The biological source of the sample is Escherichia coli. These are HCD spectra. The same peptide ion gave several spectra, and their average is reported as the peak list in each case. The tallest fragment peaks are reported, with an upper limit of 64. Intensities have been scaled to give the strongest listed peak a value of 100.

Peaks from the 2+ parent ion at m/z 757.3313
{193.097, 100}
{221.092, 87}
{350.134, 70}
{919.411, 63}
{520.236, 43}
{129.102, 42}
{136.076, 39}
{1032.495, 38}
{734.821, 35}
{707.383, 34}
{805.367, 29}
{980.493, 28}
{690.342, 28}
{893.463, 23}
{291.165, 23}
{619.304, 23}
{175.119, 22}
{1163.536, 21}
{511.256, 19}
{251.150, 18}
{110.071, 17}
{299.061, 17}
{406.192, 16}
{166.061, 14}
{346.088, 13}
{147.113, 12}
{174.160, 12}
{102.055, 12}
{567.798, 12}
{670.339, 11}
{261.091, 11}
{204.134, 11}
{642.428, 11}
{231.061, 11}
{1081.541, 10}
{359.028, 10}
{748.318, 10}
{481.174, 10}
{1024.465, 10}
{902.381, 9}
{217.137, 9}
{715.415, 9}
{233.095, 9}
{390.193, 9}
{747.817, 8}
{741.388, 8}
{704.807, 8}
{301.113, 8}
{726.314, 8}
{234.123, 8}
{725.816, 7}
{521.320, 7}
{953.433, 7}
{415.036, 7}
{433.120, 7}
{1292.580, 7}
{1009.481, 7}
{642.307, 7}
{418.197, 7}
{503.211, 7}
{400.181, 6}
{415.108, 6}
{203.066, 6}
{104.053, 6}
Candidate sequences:
* DDDSTSWGEAFKR: firm
Formula: C64H92N18O25; Share of listed intensity explained: 16%; Residues whose order the peaks leave open: G8-E9, A10-K12
Fragment annotation:
{193.097, 100} [?]
{221.092, 87} [?]
{350.134, 70} [?]
{919.411, 63} [?]
{520.236, 43} [?]
{129.102, 42} [?]
{136.076, 39} [?]
{1032.495, 38} [?]
{734.821, 35} [?]
{707.383, 34} [y6]
{805.367, 29} [?]
{980.493, 28} [y8]
{690.342, 28} [?]
{893.463, 23} [y7]
{291.165, 23} [?]
{619.304, 23} [?]
{175.119, 22} [y1]
{1163.536, 21} [?]
{511.256, 19} [?]
{251.150, 18} [?]
{110.071, 17} [?]
{299.061, 17} [?]
{406.192, 16} [?]
{166.061, 14} [?]
{346.088, 13} [b3]
{147.113, 12} [?]
{174.160, 12} [?]
{102.055, 12} [immonium E]
{567.798, 12} [?]
{670.339, 11} [?]
{261.091, 11} [?]
{204.134, 11} [?]
{642.428, 11} [?]
{231.061, 11} [b2]
{1081.541, 10} [y9]
{359.028, 10} [?]
{748.318, 10} [prec-H2O++]
{481.174, 10} [?]
{1024.465, 10} [?]
{902.381, 9} [?]
{217.137, 9} [?]
{715.415, 9} [?]
{233.095, 9} [?]
{390.193, 9} [?]
{747.817, 8} [?]
{741.388, 8} [?]
{704.807, 8} [?]
{301.113, 8} [?]
{726.314, 8} [?]
{234.123, 8} [?]
{725.816, 7} [?]
{521.320, 7} [y4]
{953.433, 7} [?]
{415.036, 7} [?]
{433.120, 7} [b4]
{1292.580, 7} [?]
{1009.481, 7} [?]
{642.307, 7} [y11++]
{418.197, 7} [?]
{503.211, 7} [?]
{400.181, 6} [?]
{415.108, 6} [b4-H2O]
{203.066, 6} [a2]
{104.053, 6} [?]